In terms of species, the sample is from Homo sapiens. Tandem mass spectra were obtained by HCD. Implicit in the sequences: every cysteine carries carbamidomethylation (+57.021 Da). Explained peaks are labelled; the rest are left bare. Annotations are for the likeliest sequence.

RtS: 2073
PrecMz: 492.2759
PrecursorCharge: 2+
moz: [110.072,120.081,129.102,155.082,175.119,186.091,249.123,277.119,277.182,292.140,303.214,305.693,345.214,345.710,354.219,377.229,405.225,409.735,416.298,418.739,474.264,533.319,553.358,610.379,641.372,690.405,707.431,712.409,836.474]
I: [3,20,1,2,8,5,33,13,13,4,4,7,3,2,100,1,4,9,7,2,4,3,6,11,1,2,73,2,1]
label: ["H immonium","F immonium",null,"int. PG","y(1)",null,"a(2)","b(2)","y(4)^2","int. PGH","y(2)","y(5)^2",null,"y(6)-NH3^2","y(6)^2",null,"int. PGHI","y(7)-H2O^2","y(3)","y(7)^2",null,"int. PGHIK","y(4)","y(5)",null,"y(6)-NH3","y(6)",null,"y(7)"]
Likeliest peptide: FEPGHIKR (prob. 0.99)
Modifications: none | Chemical formula: C45H70N14O11 | Calculated monoisotopic mass: 982.5348 Da | Precursor error: +2.4 ppm | Backbone bonds with an ion: 7 of 7 | Measured neutral mass: 982.537 Da | Residues whose order the peaks leave open: none